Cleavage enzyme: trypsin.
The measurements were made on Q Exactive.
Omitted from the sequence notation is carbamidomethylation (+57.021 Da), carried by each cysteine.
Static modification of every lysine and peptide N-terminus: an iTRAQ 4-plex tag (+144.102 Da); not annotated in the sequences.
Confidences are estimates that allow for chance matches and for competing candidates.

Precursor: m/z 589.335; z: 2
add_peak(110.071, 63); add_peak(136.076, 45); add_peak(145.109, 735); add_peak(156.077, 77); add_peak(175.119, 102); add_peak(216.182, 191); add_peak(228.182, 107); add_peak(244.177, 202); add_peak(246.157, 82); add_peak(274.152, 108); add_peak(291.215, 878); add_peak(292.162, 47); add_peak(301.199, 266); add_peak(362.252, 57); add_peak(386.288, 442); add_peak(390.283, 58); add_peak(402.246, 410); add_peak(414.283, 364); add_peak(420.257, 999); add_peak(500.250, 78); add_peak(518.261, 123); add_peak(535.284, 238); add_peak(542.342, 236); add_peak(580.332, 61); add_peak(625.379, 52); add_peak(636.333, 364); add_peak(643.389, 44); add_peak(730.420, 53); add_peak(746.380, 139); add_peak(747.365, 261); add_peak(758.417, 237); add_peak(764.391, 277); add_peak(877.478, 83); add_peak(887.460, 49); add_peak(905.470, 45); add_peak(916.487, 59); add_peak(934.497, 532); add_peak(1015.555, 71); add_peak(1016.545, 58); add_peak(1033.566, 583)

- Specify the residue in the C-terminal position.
  Lysine, K.

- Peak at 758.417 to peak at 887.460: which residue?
  The gap amounts to 129.043; the matching residue is glutamate (E) at residue mass 129.043.

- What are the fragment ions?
  y2 420.257
y1 291.215
intact tag 145.109
y7 934.497
a3 386.288
y2-H2O 402.246
b3 414.283
y4 636.333
y5 764.391
b2 301.199
y5-NH3 747.365
y3 535.284
b6 758.417
b4 542.342
b1 244.177
a1 216.182
y5-H2O 746.380
y3-NH3 518.261
y6 877.478
precursor-H2O++ 580.332
y7-H2O 916.487
a6 730.420
b5-H2O 625.379
b7 887.460
b5 643.389

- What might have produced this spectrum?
  VGIQTDEK (near certain)